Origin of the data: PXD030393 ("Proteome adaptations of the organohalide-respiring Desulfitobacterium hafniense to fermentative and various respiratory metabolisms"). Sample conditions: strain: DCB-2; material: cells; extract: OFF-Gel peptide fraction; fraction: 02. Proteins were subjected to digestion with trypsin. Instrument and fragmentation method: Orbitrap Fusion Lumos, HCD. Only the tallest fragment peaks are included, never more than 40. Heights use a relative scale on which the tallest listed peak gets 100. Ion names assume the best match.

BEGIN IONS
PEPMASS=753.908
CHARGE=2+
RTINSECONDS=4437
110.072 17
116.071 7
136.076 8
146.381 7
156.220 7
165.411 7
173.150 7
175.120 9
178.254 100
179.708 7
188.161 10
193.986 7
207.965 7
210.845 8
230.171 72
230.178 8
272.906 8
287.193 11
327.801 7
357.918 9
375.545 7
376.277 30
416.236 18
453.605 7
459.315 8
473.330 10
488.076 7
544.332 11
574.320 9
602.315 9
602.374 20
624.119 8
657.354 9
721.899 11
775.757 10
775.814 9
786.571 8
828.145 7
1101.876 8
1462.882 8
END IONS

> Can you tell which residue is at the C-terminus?
Lysine (K).

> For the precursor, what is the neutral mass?
In daltons, 1505.801, from (m/z − 1.00728) × 2.

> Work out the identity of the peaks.
230.17 intact tag | 287.19 b(1) | 376.28 y(1) | 416.24 b(2) | 473.33 y(2) | 574.32 a(3) | 602.32 b(3)

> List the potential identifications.
(+229.16)-GEWVEM(+15.99)GPK(+229.16)
Match probability: 0.98

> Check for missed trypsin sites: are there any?
None were missed.

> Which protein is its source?
Fumarate reductase/succinate dehydrogenase flavoprotein domain protein (Dhaf_1103, B8FZT9), residues 212 to 220.

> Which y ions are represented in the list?
y1 and y2.

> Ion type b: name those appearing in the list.
b1, b2 and b3.